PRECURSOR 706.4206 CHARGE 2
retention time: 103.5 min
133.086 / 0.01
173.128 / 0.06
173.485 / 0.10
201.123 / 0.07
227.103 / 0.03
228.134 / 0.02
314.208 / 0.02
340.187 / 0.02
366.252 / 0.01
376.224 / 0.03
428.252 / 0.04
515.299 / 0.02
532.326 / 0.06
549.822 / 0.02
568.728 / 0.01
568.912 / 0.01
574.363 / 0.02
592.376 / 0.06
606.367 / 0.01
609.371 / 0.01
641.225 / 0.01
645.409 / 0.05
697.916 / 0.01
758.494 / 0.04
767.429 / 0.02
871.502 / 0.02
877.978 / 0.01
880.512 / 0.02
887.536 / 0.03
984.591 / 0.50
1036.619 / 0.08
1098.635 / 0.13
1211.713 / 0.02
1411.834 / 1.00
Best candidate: SLLNPELIRPFI
Estimated confidence: very strong
Also possible: -
Modified residues: none; Calculated mass: 1410.8235 Da; Error: +2.2 ppm; Explained intensity: 89%; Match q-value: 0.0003; Source protein: Cyclin-dependent kinase 20 (CDK20, Q8IZL9); Order taken from the database: S1-L2, P10-I12
Fragment annotation:
133.086 / 0.01 (?)
173.128 / 0.06 (a2)
173.485 / 0.10 (?)
201.123 / 0.07 (b2)
227.103 / 0.03 (int PE)
228.134 / 0.02 (int LN)
314.208 / 0.02 (b3)
340.187 / 0.02 (int PEL)
366.252 / 0.01 (?)
376.224 / 0.03 (y3)
428.252 / 0.04 (b4)
515.299 / 0.02 (y4-NH3)
532.326 / 0.06 (y4)
549.822 / 0.02 (y9++)
568.728 / 0.01 (?)
568.912 / 0.01 (?)
574.363 / 0.02 (?)
592.376 / 0.06 (?)
606.367 / 0.01 (y10++)
609.371 / 0.01 (int PELIR)
641.225 / 0.01 (?)
645.409 / 0.05 (y5)
697.916 / 0.01 (precursor-NH3++)
758.494 / 0.04 (y6)
767.429 / 0.02 (b7)
871.502 / 0.02 (?)
877.978 / 0.01 (?)
880.512 / 0.02 (b8)
887.536 / 0.03 (y7)
984.591 / 0.50 (y8)
1036.619 / 0.08 (b9)
1098.635 / 0.13 (y9)
1211.713 / 0.02 (y10)
1411.834 / 1.00 (precursor)

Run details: Biological source: Homo sapiens. Conditions of this sample: run type: fraction series; strain: SK-N-MC expressing HLA-A*02:01; material: cells; health: Ewing sarcoma; treatment: untreated; extract: HLA class I peptides (bb7.2 immunoprecipitation); fraction: 10. Protease treatment was omitted before the peptides were measured. For these measurements the instrument was Orbitrap Fusion.